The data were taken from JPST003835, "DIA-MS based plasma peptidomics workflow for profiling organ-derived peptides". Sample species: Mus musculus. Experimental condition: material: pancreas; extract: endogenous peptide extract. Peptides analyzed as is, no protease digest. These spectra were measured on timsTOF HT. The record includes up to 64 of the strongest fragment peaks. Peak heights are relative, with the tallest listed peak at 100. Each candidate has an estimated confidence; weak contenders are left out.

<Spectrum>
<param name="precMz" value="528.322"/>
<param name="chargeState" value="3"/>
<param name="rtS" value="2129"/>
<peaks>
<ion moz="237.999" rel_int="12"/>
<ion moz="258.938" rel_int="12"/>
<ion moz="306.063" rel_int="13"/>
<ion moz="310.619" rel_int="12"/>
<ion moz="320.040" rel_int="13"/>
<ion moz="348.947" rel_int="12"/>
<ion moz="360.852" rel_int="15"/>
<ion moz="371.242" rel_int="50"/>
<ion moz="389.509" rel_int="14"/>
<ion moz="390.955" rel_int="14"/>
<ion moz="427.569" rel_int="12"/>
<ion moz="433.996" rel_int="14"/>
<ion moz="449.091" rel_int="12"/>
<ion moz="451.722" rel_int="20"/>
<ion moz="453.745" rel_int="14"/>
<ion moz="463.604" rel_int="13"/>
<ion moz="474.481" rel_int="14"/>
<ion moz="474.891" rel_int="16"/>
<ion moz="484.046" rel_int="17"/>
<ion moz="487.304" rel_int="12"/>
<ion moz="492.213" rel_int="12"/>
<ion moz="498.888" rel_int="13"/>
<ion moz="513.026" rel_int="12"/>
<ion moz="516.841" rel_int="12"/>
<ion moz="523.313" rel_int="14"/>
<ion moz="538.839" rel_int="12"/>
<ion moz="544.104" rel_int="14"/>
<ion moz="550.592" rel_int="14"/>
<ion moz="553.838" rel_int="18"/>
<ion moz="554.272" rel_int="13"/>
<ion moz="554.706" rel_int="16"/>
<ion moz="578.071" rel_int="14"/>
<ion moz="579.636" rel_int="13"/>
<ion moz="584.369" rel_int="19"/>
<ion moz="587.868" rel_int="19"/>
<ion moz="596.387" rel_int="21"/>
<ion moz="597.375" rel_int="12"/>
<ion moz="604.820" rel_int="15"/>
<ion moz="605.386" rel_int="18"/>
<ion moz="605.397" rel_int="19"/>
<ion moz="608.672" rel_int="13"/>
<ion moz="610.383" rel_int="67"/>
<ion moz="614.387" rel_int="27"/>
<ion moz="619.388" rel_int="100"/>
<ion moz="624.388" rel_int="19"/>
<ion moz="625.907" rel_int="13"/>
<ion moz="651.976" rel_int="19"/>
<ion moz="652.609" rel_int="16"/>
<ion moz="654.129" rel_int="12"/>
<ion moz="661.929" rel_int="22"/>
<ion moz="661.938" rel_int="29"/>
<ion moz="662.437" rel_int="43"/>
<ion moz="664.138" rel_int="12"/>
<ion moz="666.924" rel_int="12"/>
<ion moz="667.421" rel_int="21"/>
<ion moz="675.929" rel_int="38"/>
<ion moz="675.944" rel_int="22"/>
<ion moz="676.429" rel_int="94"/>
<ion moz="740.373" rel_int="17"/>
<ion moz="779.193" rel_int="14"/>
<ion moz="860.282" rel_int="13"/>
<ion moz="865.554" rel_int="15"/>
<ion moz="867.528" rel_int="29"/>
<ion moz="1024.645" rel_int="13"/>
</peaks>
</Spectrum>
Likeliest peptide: TLRPGVKLTLSALVD
Confidence: probable, 90%
Formula: C71H127N19O21
Theoretical neutral mass: 1581.9454 Da
Share of listed intensity explained: 25%
Backbone bonds with an ion: 4 of 14
Protein: Non-selective voltage-gated ion channel VDAC2 (Vdac2, Q60930)
Measured neutral mass: 1581.944 Da
Order taken from the database: T1-R3, P4-V6, K7-A12, V14-D15
Fragment assignments: 619.388 is b_12²⁺, 610.383 is b_12-H2O²⁺, 371.242 is b_3, 675.929 is b_13²⁺, 667.421 is b_13-NH3²⁺, 596.387 is a_6, 624.388 is b_6, 666.924 is b_13-H2O²⁺